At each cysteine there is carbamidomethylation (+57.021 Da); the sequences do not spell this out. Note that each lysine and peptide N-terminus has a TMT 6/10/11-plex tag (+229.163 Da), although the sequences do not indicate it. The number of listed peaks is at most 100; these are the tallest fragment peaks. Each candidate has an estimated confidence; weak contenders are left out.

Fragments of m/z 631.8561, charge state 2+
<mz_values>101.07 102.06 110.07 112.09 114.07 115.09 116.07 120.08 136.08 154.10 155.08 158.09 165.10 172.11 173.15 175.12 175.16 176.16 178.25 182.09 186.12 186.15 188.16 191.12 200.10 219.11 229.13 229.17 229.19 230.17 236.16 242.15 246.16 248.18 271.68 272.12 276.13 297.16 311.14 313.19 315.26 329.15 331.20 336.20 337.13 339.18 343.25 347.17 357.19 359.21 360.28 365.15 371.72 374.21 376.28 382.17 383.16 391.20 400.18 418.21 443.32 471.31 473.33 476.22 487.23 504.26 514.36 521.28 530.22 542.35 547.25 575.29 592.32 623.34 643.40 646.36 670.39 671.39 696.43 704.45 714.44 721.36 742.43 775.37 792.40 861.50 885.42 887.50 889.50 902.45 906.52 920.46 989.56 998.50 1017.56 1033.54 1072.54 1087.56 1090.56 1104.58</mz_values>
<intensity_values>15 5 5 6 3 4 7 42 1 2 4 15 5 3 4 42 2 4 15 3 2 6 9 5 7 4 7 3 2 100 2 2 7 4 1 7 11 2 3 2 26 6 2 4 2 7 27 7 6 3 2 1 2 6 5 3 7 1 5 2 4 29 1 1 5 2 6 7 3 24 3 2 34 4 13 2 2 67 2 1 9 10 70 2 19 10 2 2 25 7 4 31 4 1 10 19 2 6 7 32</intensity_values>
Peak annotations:
175.12: y1
246.16: y2
374.21: y3
521.28: y4
592.32: y5
721.36: y6
792.40: y7
920.46: y8
343.25: b1
471.31: b2
542.35: b3
671.39: b4
742.43: b5
889.50: b6
1017.56: b7
158.09: y1-NH3
229.13: y2-NH3
357.19: y3-NH3
504.26: y4-NH3
575.29: y5-NH3
775.37: y7-NH3
902.45: y8-H2O
315.26: a1
443.32: a2
514.36: a3
643.40: a4
714.44: a5
861.50: a6
989.56: a7
623.34: precursor-NH3++
172.11: internal-QA-CO
191.12: internal-AF-CO
200.10: internal-QA
219.11: internal-AF
272.12: internal-AEA
276.13: internal-FQ
311.14: internal-QAE-H2O
329.15: internal-QAE
347.17: internal-AFQ
400.18: internal-QAEA
418.21: internal-AFQA
476.22: internal-EAFQ
101.07: Imm-Q
102.06: Imm-E
112.09: Imm-R-NH3
120.08: Imm-F
230.17: intact tag
Shortlist:
* LQAEAFQAR | 0.99
Modifications: only the fixed ones
Chemical formula: C53[13C]4H92N15[15N]O16
Precursor error: -0.4 ppm
Bonds covered: 8 of 8
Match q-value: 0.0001
Neutral mass: 1261.698 Da
Order not fixed by the main ion series: none

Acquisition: Biological source: Homo sapiens. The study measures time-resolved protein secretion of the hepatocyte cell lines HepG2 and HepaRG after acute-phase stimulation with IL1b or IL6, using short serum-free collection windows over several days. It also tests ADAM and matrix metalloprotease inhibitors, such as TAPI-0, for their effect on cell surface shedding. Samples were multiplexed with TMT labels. The sample: material: secretome (cell culture supernatant). Protease for the digest: trypsin. MS instrument: Q Exactive.